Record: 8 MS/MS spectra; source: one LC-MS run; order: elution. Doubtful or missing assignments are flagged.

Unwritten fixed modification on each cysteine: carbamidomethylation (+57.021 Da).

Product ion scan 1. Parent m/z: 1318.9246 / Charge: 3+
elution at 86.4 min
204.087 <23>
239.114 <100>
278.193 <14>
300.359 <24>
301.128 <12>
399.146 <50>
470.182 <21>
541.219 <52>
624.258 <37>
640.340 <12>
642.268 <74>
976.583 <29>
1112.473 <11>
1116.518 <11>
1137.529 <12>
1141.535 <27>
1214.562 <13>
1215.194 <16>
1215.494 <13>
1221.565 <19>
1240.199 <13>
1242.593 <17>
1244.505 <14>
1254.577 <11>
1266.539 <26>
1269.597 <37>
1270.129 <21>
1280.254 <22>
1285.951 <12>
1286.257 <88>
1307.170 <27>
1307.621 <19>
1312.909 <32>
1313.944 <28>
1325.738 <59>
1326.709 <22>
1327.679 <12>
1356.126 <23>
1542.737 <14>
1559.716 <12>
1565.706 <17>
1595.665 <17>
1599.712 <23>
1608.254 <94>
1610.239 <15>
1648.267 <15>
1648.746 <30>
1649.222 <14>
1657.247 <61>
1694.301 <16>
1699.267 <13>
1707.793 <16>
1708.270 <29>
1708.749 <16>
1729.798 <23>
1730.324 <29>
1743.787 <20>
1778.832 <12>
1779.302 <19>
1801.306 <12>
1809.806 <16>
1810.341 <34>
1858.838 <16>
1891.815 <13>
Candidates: {"THCAATPSSSEDTETVSNSSEGRAS(+79.97)PHDVLETIFVR": "weak", "THCAATPSSSEDTETVS(+79.97)NSSEGRASPHDVLETIFVR": "very weak", "THCAATPSSSEDTETVSNSS(+79.97)EGRASPHDVLETIFVR": "very weak", "THCAATPSSSEDTETVSNS(+79.97)SEGRASPHDVLETIFVR": "very weak"}
Too few site-determining ions to place the modification firmly.
Identified fragments (first sequence): 239.11 -> b(2), 399.15 -> b(3), 470.18 -> b(4), 541.22 -> b(5), 624.26 -> b(6)-H2O, 642.27 -> b(6), 976.58 -> y(8), 1266.54 -> b(25)-H3PO4++, 1286.26 -> precursor-H3PO4+++, 1312.91 -> precursor-H2O+++, 1325.74 -> y(11), 1356.13 -> y(24)++, 1559.72 -> y(29)-H3PO4++, 1599.71 -> y(29)-H2O++, 1608.25 -> y(30)-H3PO4++, 1648.75 -> y(30)-NH3++, 1657.25 -> y(30)++, 1694.30 -> y(32)-H3PO4++, 1699.27 -> y(31)-NH3++, 1707.79 -> y(31)++, 1778.83 -> y(33)++, 1858.84 -> y(34)++

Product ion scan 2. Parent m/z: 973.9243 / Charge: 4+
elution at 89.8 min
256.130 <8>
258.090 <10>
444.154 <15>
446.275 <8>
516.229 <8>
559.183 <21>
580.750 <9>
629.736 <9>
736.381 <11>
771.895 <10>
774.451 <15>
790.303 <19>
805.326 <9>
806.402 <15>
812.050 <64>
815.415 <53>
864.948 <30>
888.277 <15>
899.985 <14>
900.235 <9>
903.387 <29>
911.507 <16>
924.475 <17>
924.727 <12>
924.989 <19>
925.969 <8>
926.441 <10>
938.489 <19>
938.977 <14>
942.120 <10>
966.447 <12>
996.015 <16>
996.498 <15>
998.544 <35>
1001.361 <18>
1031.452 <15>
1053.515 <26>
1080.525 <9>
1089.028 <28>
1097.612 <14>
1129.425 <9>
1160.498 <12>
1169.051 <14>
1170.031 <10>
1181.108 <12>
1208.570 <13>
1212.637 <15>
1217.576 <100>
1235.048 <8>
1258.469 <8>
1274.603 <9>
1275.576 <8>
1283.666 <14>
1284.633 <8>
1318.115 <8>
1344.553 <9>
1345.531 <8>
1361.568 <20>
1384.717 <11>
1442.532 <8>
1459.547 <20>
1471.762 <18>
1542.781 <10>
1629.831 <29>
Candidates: {"KS(+79.97)M(+15.99)SEDGGLQESNPCADDFVSASTADVSHTNLGTIR": "weak", "KSM(+15.99)S(+79.97)EDGGLQESNPCADDFVSASTADVSHTNLGTIR": "weak"}
Too few site-determining ions to place the modification firmly.
Identified fragments (first sequence): 258.09 -> internal PC, 444.15 -> internal PCAD, 446.28 -> y(4), 516.23 -> b(10)-H3PO4++, 559.18 -> internal PCADD, 580.75 -> b(11)-H3PO4++, 629.74 -> b(11)++, 736.38 -> y(14)++, 771.90 -> y(15)++, 774.45 -> y(7), 790.30 -> b(8)-H3PO4, 806.40 -> y(16)-H2O++, 812.05 -> y(23)+++, 815.42 -> y(16)++, 864.95 -> y(17)++, 888.28 -> b(8), 903.39 -> b(9)-H3PO4, 911.51 -> y(8), 938.49 -> y(18)++, 996.02 -> y(19)++, 998.54 -> y(9), 1001.36 -> b(9), 1031.45 -> b(10)-H3PO4, 1053.52 -> y(20)++, 1080.53 -> y(21)-NH3++, 1089.03 -> y(21)++, 1097.61 -> y(10), 1129.43 -> b(10), 1160.50 -> b(11)-H3PO4, 1169.05 -> y(22)++, 1208.57 -> y(23)-H2O++, 1212.64 -> y(11), 1217.58 -> y(23)++, 1258.47 -> b(11), 1274.60 -> y(24)++, 1283.67 -> y(12), 1318.12 -> y(25)++, 1361.57 -> b(13)-H3PO4, 1384.72 -> y(13), 1442.53 -> b(13)-NH3, 1459.55 -> b(13), 1471.76 -> y(14), 1542.78 -> y(15), 1629.83 -> y(16)

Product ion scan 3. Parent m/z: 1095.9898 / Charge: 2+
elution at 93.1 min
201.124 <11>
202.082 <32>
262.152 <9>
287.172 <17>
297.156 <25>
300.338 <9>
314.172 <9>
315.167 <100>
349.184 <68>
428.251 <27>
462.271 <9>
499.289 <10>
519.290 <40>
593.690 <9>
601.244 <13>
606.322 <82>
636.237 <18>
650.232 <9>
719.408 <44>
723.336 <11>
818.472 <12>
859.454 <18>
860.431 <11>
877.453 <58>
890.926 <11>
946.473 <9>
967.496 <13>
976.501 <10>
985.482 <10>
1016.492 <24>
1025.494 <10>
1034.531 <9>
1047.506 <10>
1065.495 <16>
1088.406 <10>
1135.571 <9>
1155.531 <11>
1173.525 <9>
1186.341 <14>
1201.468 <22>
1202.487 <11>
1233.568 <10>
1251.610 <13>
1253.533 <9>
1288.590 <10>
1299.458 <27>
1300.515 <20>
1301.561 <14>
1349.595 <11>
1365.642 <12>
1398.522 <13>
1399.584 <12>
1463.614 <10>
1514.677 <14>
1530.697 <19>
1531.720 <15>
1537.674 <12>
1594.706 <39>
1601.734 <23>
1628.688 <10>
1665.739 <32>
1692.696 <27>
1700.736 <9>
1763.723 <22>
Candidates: {"NSLLAGGDDDTM(+15.99)S(+79.97)VISGISSR": "strong"}
Mods: oxidation on M12 and phosphorylation on S13
Identified fragments: 201.12 -> internal SL, 202.08 -> b(2), 262.15 -> y(2), 287.17 -> a(3), 297.16 -> b(3)-H2O, 315.17 -> b(3), 349.18 -> y(3), 428.25 -> b(4), 462.27 -> y(4), 499.29 -> b(5), 519.29 -> y(5), 606.32 -> y(6), 719.41 -> y(7), 818.47 -> y(8), 985.48 -> y(9), 1034.53 -> y(10)-H3PO4, 1135.57 -> y(11)-H3PO4, 1233.57 -> y(11), 1365.64 -> y(13)-H3PO4, 1463.61 -> y(13), 1537.67 -> y(15)-H3PO4, 1594.71 -> y(16)-H3PO4, 1628.69 -> y(16)-CH4SO, 1665.74 -> y(17)-H3PO4, 1692.70 -> y(16), 1763.72 -> y(17)

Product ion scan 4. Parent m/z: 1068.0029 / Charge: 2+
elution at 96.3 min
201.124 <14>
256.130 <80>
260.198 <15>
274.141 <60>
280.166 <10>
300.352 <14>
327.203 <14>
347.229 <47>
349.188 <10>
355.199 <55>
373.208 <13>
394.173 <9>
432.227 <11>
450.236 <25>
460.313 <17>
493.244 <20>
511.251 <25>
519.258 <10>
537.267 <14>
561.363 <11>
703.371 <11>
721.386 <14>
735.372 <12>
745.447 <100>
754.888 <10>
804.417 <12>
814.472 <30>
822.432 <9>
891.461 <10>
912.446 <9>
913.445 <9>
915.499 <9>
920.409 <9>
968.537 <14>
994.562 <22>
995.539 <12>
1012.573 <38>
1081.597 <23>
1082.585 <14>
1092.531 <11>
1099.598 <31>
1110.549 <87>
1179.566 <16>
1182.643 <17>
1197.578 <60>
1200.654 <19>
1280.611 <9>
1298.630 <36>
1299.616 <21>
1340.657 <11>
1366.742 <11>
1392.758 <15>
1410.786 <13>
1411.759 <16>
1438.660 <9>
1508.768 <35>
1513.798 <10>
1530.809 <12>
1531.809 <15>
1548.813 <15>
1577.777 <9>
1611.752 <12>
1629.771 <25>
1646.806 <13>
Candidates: {"TATVSS(+79.97)PLTSPTS(+79.97)PSTLSLK": "strong", "TATVS(+79.97)SPLTSPTS(+79.97)PSTLSLK": "very weak"}
Too few site-determining ions to place the modification firmly.
Mods: phosphorylation on S6 and phosphorylation on S13
Identified fragments (first sequence): 201.12 -> internal TV, 256.13 -> b(3)-H2O, 260.20 -> y(2), 274.14 -> b(3), 347.23 -> y(3), 355.20 -> b(4)-H2O, 373.21 -> b(4), 460.31 -> y(4), 561.36 -> y(5), 745.45 -> y(7), 754.89 -> y(14)++, 814.47 -> y(8)-H3PO4, 912.45 -> y(8), 913.45 -> y(8) 13C, 920.41 -> b(9)-H2O, 1012.57 -> y(10)-H3PO4, 1092.53 -> y(10)-H2O, 1099.60 -> y(11)-H3PO4, 1110.55 -> y(10), 1179.57 -> y(11)-H2O, 1197.58 -> y(11), 1200.65 -> y(12)-H3PO4, 1280.61 -> y(12)-H2O, 1298.63 -> y(12), 1410.79 -> y(14)-H3PO4, 1508.77 -> y(14), 1577.78 -> y(15)-H3PO4

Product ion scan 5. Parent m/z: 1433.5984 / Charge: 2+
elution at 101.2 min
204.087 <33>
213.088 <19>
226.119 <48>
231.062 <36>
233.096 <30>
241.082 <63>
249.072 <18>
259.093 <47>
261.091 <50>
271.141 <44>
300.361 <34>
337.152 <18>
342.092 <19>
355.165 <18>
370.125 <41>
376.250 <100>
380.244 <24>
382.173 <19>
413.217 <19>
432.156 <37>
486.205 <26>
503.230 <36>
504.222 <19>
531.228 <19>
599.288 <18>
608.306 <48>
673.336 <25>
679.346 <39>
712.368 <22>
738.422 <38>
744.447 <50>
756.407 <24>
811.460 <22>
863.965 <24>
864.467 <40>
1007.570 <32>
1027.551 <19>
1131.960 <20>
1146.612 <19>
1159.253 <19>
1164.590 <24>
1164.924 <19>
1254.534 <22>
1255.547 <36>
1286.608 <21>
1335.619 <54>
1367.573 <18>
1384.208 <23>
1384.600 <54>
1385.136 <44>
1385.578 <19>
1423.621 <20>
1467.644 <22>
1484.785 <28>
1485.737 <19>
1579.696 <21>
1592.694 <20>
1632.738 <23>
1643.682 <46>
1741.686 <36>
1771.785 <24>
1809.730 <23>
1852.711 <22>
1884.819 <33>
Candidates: {"VQSGMGLILQGYES(+79.97)GS(+79.97)EEEGEIHEK": "weak", "VQSGMGLILQGY(+79.97)ESGS(+79.97)EEEGEIHEK": "very weak", "VQSGMGLILQGY(+79.97)ES(+79.97)GSEEEGEIHEK": "very weak"}
Too few site-determining ions to place the modification firmly.
Identified fragments (first sequence): 355.17 -> b(4)-NH3, 413.22 -> y(3), 486.21 -> b(5)-NH3, 503.23 -> b(5), 673.34 -> b(7), 712.37 -> y(6), 1027.55 -> b(10), 1384.60 -> precursor-H3PO4++, 1741.69 -> y(15)-H3PO4

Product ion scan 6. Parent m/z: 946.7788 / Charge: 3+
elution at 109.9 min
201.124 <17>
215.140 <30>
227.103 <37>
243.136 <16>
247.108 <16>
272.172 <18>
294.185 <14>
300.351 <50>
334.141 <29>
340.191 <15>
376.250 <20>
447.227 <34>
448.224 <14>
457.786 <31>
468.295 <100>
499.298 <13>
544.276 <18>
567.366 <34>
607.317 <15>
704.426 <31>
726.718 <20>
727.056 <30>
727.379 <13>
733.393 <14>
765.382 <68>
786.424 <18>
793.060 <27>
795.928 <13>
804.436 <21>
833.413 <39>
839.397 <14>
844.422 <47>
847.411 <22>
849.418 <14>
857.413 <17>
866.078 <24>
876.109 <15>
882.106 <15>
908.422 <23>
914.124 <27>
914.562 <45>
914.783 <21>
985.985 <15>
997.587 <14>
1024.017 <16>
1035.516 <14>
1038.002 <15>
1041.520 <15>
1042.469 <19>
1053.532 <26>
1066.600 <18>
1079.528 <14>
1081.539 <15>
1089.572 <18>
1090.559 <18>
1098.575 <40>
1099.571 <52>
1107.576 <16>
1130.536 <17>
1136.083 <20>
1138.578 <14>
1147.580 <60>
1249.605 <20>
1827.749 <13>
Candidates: {"ISYT(+79.97)PPESPVPSYASST(+79.97)PLHVPVPR": "weak", "ISYT(+79.97)PPESPVPSYAS(+79.97)STPLHVPVPR": "very weak", "ISYT(+79.97)PPESPVPS(+79.97)YASSTPLHVPVPR": "very weak", "ISYT(+79.97)PPESPVPSYASS(+79.97)TPLHVPVPR": "very weak"}
Too few site-determining ions to place the modification firmly.
Identified fragments (first sequence): 201.12 -> b(2), 272.17 -> y(2), 294.19 -> internal PVP, 447.23 -> b(4)-H3PO4, 457.79 -> y(8)++, 468.30 -> y(4), 499.30 -> y(9)-H3PO4++, 544.28 -> b(5)-H3PO4, 567.37 -> y(5), 607.32 -> internal PPESPV, 704.43 -> y(6), 844.42 -> y(15)++, 857.41 -> b(8)-H3PO4, 914.12 -> precursor-H3PO4+++, 914.56 -> y(8), 985.99 -> y(18)++, 997.59 -> y(9)-H3PO4, 1041.52 -> y(19)-H2O++, 1053.53 -> b(10)-H3PO4, 1098.58 -> y(21)-H3PO4++, 1138.58 -> y(21)-H2O++, 1147.58 -> y(21)++

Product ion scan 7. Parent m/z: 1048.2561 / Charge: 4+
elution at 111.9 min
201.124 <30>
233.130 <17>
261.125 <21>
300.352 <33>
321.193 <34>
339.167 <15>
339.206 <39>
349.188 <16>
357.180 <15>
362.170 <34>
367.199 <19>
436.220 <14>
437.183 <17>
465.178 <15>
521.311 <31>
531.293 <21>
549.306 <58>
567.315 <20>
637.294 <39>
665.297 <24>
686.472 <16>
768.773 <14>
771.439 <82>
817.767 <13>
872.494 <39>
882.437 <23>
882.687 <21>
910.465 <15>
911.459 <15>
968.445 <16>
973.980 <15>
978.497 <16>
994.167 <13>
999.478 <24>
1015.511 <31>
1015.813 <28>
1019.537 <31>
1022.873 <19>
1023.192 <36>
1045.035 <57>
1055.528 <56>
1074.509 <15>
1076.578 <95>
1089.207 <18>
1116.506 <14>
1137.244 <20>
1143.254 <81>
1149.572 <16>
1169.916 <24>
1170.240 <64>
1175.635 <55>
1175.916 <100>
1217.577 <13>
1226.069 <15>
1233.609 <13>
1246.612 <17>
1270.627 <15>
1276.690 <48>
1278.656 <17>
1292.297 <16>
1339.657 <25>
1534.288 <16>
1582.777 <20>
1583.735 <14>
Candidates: {"TVSS(+79.97)PIPYTPSPSSSRPIS(+79.97)PGLSYASHTVGFTPPTSLTR": "weak", "TVS(+79.97)SPIPYTPSPSSSRPIS(+79.97)PGLSYASHTVGFTPPTSLTR": "very weak", "TVS(+79.97)SPIPYTPS(+79.97)PSSSRPISPGLSYASHTVGFTPPTSLTR": "very weak"}
Too few site-determining ions to place the modification firmly.
Identified fragments (first sequence): 201.12 -> b(2), 233.13 -> internal PY-CO, 261.13 -> internal PY, 357.18 -> b(4)-H3PO4, 362.17 -> internal PYT, 465.18 -> internal SS(+79.97)PI, 567.32 -> b(6)-H3PO4, 637.29 -> a(6), 665.30 -> b(6), 771.44 -> y(7), 872.49 -> y(8), 911.46 -> y(17)++, 994.17 -> y(28)+++, 1019.54 -> y(9), 1045.04 -> y(20)++, 1055.53 -> y(30)+++, 1076.58 -> y(10), 1089.21 -> y(31)+++, 1175.64 -> y(11), 1175.92 -> y(33)+++, 1233.61 -> y(23)++, 1276.69 -> y(12), 1582.78 -> y(30)++

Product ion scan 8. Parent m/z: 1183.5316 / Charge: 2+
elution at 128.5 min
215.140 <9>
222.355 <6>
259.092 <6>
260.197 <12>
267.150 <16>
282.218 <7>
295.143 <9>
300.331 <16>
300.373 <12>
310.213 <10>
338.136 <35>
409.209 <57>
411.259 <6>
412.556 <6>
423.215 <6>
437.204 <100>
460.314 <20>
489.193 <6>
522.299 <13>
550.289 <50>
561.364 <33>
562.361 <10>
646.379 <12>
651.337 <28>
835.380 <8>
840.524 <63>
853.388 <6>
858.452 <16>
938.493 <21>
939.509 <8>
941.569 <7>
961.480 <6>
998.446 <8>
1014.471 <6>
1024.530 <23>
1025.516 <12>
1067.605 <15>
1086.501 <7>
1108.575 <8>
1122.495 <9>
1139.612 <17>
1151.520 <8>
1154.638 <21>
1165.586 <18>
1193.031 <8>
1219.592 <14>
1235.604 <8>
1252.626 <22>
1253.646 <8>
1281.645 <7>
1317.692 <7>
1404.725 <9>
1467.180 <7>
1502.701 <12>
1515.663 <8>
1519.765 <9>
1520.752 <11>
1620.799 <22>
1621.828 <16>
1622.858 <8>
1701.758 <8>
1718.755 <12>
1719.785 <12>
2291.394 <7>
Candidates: {"(-17.03)-QEPVITDSYSGS(+79.97)TPS(+79.97)ITSLIK": "strong", "(-17.03)-QEPVITDSYSGST(+79.97)PS(+79.97)ITSLIK": "very weak"}
Too few site-determining ions to place the modification firmly.
Mods: cyclisation to pyroglutamate on the N-terminus, phosphorylation on S12 and phosphorylation on S15
Identified fragments (first sequence): 215.14 -> internal IT, 260.20 -> y(2), 310.21 -> internal PVI, 338.14 -> b(3), 409.21 -> a(4), 411.26 -> internal PVIT, 437.20 -> b(4), 460.31 -> y(4), 550.29 -> b(5), 561.36 -> y(5), 651.34 -> b(6), 835.38 -> b(8)-H2O, 840.52 -> y(8)-H3PO4, 853.39 -> b(8), 938.49 -> y(8), 941.57 -> y(9)-H3PO4, 998.45 -> b(9)-H2O, 1108.58 -> y(10)-H3PO4, 1165.59 -> y(11)-H3PO4, 1252.63 -> y(12)-H3PO4

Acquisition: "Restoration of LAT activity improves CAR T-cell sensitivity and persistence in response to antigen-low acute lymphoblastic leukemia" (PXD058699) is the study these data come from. The sample under study is from Homo sapiens. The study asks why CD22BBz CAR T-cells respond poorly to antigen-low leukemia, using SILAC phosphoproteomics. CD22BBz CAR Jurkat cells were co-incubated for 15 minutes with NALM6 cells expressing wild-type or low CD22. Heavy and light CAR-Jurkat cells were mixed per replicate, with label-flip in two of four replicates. The sample: strain: Jurkat (CD22BBz CAR clone) co-incubated with NALM6; material: cells; time: 15 min co-incubation; extract: phosphopeptides (TiO2 and Fe-NTA enrichment); fraction: high pH fraction 11. Proteins were subjected to digestion with trypsin. Note that the data were acquired on Q Exactive HF-X with HCD fragmentation.